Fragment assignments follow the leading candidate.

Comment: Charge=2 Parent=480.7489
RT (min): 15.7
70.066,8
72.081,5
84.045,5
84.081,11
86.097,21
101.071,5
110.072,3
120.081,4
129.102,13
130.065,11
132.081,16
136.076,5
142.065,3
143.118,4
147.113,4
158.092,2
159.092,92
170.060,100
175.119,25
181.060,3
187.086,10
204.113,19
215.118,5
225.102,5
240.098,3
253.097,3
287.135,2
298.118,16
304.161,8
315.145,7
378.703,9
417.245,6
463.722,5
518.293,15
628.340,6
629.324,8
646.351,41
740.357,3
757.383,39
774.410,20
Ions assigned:
175.12 → y1 +R
304.16 → y2 +E
417.25 → y3 +I
518.29 → y4 +T
646.35 → y5 +Q
774.41 → y6 +Q
315.15 → b2 +WQ
158.09 → y1-NH3
287.14 → y2-NH3
628.34 → y5-H2O
629.32 → y5-NH3
757.38 → y6-NH3
378.70 → y6-H2O++
298.12 → b2-NH3
84.05 → Imm-E-H2O
86.10 → Imm-L/I
101.07 → Imm-Q
159.09 → Imm-W
Peptide: WQQTIER [confident, 99%]
Mods: none
Elemental formula: C42H65N13O13
Monoisotopic mass: 959.4825 Da
Mass error: +0.8 ppm
Explained intensity: 58%
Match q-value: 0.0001
Source protein: Malonyl CoA-acyl carrier protein transacylase (fabD, A0AAQ2U903)
Protein's organism: Roseburia intestinalis
Measured neutral mass: 959.483 Da
Order not shown by the fragments: none

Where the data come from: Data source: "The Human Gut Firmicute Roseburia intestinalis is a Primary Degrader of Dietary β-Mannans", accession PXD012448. This sample is of Roseburia intestinalis L1-82 origin. Sample conditions: strain: L1-82; genome: PRJNA30005; medium: YCFA with 0.5% glucose; time: mid-exponential phase. Protein cleavage by trypsin. The measurements used Q Exactive as the mass spectrometer and HCD for fragmentation.